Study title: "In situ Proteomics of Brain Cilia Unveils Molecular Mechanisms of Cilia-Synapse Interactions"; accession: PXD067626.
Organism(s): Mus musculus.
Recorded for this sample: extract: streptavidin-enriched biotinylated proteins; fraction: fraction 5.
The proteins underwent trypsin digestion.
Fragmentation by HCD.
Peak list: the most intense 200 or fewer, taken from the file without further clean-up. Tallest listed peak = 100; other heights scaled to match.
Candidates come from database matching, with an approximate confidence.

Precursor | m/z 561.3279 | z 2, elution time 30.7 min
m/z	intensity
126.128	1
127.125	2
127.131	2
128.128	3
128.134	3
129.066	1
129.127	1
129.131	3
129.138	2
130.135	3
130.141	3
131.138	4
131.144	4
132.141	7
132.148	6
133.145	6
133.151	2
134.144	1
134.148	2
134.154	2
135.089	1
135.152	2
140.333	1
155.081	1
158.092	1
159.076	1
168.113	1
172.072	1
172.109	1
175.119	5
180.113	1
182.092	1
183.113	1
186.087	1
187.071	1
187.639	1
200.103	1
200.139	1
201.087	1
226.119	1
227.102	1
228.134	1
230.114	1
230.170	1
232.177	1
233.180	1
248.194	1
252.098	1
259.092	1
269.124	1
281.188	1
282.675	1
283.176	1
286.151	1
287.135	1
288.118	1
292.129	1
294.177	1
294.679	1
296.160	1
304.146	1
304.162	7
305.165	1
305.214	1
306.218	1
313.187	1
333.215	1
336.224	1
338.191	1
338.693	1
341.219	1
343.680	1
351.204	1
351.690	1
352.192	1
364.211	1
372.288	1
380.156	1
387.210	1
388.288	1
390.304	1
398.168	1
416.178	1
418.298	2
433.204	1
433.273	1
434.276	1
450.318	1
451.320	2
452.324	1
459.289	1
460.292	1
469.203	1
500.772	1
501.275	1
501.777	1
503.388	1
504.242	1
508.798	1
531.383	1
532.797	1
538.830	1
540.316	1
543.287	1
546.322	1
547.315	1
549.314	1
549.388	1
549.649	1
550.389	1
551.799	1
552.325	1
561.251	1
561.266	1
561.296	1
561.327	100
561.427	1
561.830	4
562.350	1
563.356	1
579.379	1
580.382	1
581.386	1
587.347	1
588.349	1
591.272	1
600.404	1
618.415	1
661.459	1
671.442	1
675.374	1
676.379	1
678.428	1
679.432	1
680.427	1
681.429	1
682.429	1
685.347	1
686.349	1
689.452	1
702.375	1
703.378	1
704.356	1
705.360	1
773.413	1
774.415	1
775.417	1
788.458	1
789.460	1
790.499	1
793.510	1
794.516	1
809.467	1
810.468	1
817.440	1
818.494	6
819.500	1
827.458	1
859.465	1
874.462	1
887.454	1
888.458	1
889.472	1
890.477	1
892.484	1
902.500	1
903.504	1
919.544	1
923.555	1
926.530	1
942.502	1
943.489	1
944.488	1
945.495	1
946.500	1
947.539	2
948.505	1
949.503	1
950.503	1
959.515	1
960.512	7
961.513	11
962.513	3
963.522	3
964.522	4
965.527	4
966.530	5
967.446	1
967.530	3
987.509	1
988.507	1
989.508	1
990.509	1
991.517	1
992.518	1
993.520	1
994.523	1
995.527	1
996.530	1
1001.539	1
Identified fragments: reporter ion at 126.13; reporter ion at 127.13; reporter ion at 127.13; reporter ion at 128.13; reporter ion at 128.13; reporter ion at 129.13; reporter ion at 129.13; reporter ion at 129.14; reporter ion at 130.14; reporter ion at 130.14; reporter ion at 131.14; reporter ion at 131.14; reporter ion at 132.14; reporter ion at 132.15; reporter ion at 133.15; reporter ion at 133.15; reporter ion at 134.14; reporter ion at 134.15; reporter ion at 134.15; reporter ion at 135.15; y(1)-NH3 at 158.09; y(1) at 175.12; y(2)-H2O at 286.15; y(2)-NH3 at 287.14; int. SAE at 288.12; y(2) at 304.16; y(2) M+1 at 305.17; whole tag at 305.21; whole tag M+1 at 306.22; y(6)-H2O++ at 343.68; a(1) at 390.30; y(3)-NH3 at 416.18; b(1) at 418.30; y(3) at 433.20; a(2) at 503.39; y(4) at 504.24; b(2) at 531.38; parent-H2O++ at 552.33; parent++ at 561.33; parent++ M+1 at 561.83; y(5) at 591.27; b(3)-H2O at 600.40; b(3) at 618.42; a(4) at 661.46; b(4)-H2O at 671.44; y(6)-H2O at 686.35; b(4) at 689.45; y(6) at 704.36; y(6) M+1 at 705.36; a(5) at 790.50; b(5) at 818.49; b(5) M+1 at 819.50; a(6) at 919.54; b(6) at 947.54
Best hit: [TMTpro]-LLSAEER
Reliability: 0.99
PTMs: a TMTpro tag on the N-terminus
Formula: C42[13C]7H85N11[15N]2O16
Monoisotopic mass: 1120.6413 Da
Error: -0.0 ppm
Cleavages seen: 6 of 6
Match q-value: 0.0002
Order not shown by the fragments: none